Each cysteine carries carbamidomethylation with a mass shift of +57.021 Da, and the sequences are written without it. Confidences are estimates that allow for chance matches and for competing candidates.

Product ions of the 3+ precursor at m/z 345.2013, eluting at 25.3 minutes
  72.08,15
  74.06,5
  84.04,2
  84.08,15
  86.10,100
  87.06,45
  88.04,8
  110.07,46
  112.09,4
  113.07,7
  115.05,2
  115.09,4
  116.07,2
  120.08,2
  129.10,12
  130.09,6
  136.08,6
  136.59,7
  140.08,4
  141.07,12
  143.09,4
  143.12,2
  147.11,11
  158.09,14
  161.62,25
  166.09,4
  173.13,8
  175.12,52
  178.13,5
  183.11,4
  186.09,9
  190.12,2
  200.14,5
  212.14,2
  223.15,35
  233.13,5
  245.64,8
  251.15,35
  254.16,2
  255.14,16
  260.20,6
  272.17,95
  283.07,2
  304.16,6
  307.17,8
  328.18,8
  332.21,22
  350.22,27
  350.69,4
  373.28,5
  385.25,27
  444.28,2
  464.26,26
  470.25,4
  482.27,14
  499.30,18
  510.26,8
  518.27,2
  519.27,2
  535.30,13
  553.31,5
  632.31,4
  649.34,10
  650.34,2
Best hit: HIVNANLPR
Match probability: 99%
Modifications: none
Formula: C45H76N16O12
Error: -0.8 ppm
Intensity explained: 74%
Cleavages seen: 7 of 8
Organism: Homo sapiens
Precursor neutral mass: 1032.582 Da
Order taken from the database: H1-I2
Assignments: 72.08 V immonium, 86.10 L/I immonium, 87.06 N immonium, 110.07 H immonium, 112.09 R-NH3 immonium, 136.59 y2(2+), 158.09 y1-NH3, 175.12 y1, 186.09 internal-NA, 223.15 a2, 251.15 b2, 254.16 y2-H2O, 255.14 y2-NH3, 272.17 y2, 332.21 b3-H2O, 350.22 b3, 385.25 y3, 464.26 b4, 482.27 y4-NH3, 499.30 y4, 518.27 b5-NH3, 535.30 b5, 553.31 y5-NH3, 632.31 b6-NH3, 649.34 b6

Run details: Sample source (organism): Homo sapiens. Experimental condition: method: label-free. Peptides were produced with trypsin as the protease. Peptides were fragmented with HCD.